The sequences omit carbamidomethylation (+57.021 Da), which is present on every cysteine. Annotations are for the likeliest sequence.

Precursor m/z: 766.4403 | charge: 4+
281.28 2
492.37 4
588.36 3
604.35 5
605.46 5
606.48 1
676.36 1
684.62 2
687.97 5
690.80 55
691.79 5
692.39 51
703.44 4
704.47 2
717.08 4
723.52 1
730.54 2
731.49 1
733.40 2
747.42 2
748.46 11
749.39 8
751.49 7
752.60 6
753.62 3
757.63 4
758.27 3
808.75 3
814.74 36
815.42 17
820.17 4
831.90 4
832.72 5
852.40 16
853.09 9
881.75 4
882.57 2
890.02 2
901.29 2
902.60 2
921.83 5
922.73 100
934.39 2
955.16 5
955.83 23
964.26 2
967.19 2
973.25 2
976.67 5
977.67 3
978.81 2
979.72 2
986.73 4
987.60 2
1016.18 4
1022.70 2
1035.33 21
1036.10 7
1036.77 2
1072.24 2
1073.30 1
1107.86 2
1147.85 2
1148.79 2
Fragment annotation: 588.36 [y_6] | 604.35 [b_6-H2O] | 605.46 [b_6-NH3] | 606.48 [b_6-NH3 iso1] | 690.80 [y_21^3+] | 703.44 [y_7] | 704.47 [y_7 iso1] | 751.49 [b_7-H2O] | 814.74 [y_24^3+] | 831.90 [y_17^2+] | 852.40 [y_25^3+] | 881.75 [y_18^2+] | 976.67 [b_9-H2O] | 977.67 [b_9-H2O iso1] | 986.73 [y_20^2+] | 1035.33 [y_21^2+] | 1147.85 [y_23^2+]
Candidates:
- QAVPLLFPKPPIVGTGMESVVAKDSGVVVK (99%)
Backbone bonds with an ion: 9 of 29
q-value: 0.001
Precursor neutral mass: 3061.732 Da
Order not fixed by the main ion series: Q1-L5, P8-K9, P11-I12, G14-K23, S25-K30

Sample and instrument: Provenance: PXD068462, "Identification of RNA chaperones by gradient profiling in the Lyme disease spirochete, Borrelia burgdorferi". Sample origin: Borreliella burgdorferi. The sample: run type: fraction series; strain: B31-5A4; material: cell lysate; medium: BSK-II medium; extract: glycerol gradient 10-40% fraction; fraction: fraction 5. enzyme=trypsin. MS/MS on LTQ Orbitrap Velos, fragmentation by CID. Fragment m/z values are accurate only to about 0.5.